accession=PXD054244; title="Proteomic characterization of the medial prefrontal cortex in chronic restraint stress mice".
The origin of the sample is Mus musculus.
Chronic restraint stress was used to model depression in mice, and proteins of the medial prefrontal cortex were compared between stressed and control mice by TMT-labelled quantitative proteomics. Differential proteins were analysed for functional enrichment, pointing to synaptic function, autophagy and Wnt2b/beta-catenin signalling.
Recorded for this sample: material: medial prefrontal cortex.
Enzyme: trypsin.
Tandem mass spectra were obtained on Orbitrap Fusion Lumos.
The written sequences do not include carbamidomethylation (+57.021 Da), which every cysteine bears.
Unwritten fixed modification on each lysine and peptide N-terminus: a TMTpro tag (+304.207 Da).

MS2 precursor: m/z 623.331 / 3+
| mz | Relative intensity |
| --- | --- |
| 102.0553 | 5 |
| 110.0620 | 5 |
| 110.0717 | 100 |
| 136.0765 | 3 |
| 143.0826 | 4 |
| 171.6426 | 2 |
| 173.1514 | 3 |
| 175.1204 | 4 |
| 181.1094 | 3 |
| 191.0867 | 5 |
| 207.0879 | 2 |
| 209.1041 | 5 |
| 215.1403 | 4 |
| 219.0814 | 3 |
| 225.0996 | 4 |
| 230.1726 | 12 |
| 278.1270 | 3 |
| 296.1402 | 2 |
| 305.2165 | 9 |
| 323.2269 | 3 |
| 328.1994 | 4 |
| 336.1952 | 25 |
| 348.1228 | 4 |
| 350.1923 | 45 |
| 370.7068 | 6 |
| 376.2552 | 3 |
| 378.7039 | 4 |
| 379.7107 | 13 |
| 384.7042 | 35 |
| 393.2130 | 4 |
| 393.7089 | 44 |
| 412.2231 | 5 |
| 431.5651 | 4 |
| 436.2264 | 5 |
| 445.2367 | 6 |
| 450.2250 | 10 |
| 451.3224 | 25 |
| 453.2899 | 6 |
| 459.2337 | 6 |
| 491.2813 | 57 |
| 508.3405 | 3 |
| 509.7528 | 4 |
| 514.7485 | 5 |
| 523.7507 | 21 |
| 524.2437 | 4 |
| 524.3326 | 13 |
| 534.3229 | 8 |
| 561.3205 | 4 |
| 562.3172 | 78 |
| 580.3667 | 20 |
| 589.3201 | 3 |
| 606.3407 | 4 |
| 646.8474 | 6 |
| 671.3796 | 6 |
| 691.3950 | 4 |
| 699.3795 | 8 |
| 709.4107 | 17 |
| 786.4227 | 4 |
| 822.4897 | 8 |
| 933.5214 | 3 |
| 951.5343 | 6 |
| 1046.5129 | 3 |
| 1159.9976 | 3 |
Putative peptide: ADAHSMELEEK
Est. probability: 0.99
Mods: only the fixed ones
Molecular formula: C67[13C]14H132N16[15N]4O27S
Theoretical neutral mass: 1866.9643 Da
Intensity explained: 76%
Protein match: Secretogranin-1 (Chgb, P16014)
Location: 216-226
Observed mass: 1866.971 Da
Fragment ions: 102.06 = imm. E | 110.07 = imm. H | 181.11 = AH-CO internal | 191.09 = SM-CO internal | 207.09 = HS-H2O internal | 209.10 = AH internal | 219.08 = SM internal | 225.10 = HS internal | 305.22 = intact tag | 348.12 = SME internal | 350.19 = b4++ | 376.26 = b1+ | 384.70 = b5-H2O++ | 393.71 = b5++ | 436.23 = y8+++ | 450.23 = b6-H2O++ | 451.32 = y1+ | 459.23 = b6++ | 491.28 = b2+ | 514.75 = b7-H2O++ | 523.75 = b7++ | 534.32 = a3+ | 562.32 = b3+ | 580.37 = y2+ | 671.38 = a4+ | 691.40 = y3-H2O+ | 699.38 = b4+ | 709.41 = y3+ | 822.49 = y4+ | 933.52 = y5-H2O+ | 951.53 = y5+